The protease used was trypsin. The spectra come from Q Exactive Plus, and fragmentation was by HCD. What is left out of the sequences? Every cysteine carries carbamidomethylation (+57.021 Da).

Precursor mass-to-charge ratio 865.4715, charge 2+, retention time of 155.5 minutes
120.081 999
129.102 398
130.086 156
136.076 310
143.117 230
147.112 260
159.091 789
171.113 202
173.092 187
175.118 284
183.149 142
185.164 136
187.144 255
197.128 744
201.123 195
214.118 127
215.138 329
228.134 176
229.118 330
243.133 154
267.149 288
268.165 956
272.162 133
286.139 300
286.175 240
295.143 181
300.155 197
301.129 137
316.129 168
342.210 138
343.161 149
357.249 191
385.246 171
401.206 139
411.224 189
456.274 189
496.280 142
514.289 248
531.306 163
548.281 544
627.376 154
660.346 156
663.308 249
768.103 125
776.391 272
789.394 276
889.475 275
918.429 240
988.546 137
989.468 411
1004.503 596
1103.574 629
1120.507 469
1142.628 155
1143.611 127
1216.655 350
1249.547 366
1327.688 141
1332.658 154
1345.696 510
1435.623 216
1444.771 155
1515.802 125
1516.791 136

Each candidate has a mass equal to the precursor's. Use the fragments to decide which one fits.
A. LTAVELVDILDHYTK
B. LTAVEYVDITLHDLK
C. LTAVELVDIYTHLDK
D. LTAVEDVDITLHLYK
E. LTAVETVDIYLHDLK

Option: A; peptide: LTAVELVDILDHYTK.

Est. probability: 0.99
Peak annotations: [(268.165, "b3-18"), (197.128, "b2-18"), (1103.574, "y9"), (1004.503, "y8"), (548.281, "y4"), (1345.696, "y11"), (129.102, "y1-18"), (1216.655, "y10"), (229.118, "int(VE)"), (215.138, "b2"), (136.076, "immonium Y"), (889.475, "y7"), (776.391, "y6"), (147.112, "y1"), (187.144, "a2"), (663.308, "y5"), (514.289, "b5"), (286.175, "b3"), (143.117, "int(AV-28)"), (171.113, "int(AV)"), (300.155, "int(AVE)"), (201.123, "int(VE-28)"), (357.249, "a4"), (411.224, "y3"), (173.092, "int(TA)"), (385.246, "b4"), (130.086, "y1-17"), (1444.771, "y12"), (243.133, "int(EL)"), (627.376, "b6"), (496.280, "b5-18"), (1327.688, "y11-18"), (301.129, "int(HY)"), (272.162, "int(TAV)"), (1515.802, "y13")]